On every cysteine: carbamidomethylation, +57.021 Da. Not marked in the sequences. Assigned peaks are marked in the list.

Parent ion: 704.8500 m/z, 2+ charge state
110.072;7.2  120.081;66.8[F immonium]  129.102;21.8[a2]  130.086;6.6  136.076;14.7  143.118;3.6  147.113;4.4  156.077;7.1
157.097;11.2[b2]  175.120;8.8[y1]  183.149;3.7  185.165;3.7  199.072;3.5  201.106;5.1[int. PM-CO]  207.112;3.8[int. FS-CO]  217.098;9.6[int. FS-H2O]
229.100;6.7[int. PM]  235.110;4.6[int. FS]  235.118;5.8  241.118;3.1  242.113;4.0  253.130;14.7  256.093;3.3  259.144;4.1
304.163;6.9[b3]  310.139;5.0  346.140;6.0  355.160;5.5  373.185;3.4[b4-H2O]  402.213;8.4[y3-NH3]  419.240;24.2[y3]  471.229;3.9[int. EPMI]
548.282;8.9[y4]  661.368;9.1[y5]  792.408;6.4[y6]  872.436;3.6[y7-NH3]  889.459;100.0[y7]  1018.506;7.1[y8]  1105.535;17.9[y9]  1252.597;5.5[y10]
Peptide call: GVFSEPMIEPFR (prob. 99%)
PTMs: none; Calculated mass: 1407.6857 Da; Precursor error: -0.2 ppm; Neutral mass: 1407.685 Da; Order not shown by the fragments: G1-V2, P10-F11

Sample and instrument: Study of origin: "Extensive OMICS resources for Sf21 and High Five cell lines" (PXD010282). The study covers Spodoptera frugiperda and Trichoplusia ni. The peptides come from proteins digested with trypsin. Charge deconvolution was applied to those fragments whose charge was readable.